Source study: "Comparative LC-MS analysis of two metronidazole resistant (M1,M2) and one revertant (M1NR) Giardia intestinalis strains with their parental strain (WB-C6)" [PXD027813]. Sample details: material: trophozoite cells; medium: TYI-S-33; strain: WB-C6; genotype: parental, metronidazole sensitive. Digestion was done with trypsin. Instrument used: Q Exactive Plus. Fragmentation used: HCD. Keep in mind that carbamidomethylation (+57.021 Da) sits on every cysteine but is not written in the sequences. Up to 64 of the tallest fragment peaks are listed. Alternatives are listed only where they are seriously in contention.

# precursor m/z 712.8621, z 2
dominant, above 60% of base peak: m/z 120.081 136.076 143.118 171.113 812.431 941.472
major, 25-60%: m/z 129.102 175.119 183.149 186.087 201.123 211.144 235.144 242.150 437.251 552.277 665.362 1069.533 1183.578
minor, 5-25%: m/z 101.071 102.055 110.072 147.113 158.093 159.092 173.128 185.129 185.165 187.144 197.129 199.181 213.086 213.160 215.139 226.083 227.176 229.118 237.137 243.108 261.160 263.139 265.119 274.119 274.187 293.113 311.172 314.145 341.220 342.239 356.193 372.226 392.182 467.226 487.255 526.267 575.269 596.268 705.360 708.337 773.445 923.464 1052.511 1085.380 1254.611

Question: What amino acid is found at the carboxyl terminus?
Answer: Arginine (R)

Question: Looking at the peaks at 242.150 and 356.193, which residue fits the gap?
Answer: The residue mass of asparagine (N) is 114.043, which matches the gap of 114.043.

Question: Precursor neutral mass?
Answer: M = (m/z − 1.00728) × 2 = 1423.710 Da.

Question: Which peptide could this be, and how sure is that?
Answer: GLANQEFLDYVR
Match confidence: 99%

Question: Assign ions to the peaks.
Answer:
101.07  imm Q
102.06  imm E
120.08  imm F
136.08  imm Y
143.12  a(2)
158.09  y(1)-NH3
171.11  b(2)
175.12  y(1)
185.13  int(LA)
186.09  int(AN)
201.12  int(LD-CO)
229.12  int(LD)
235.14  int(YV-CO)
242.15  b(3)
243.11  int(NQ)
261.16  int(FL)
263.14  int(YV)
274.19  y(2)
314.15  int(ANQ)
356.19  b(4)
392.18  int(LDY)
437.25  y(3)
467.23  b(5)-NH3
526.27  y(8)-H2O++
552.28  y(4)
596.27  b(6)-NH3
665.36  y(5)
812.43  y(6)
923.46  y(7)-H2O
941.47  y(7)
1052.51  y(8)-NH3
1069.53  y(8)
1183.58  y(9)
1254.61  y(10)

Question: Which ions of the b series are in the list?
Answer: b2, b3 and b4.

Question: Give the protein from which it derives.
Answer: Transcription factor (GL50803_0016568, A8BJJ3, Giardia intestinalis), residues 840 to 851.

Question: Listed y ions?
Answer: y1, y2, y3, y4, y5, y6, y7, y8, y9 and y10.

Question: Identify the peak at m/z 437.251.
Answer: m/z 437.251 is assigned as y(3), that is, the last 3 residues (YVR), charge 1+.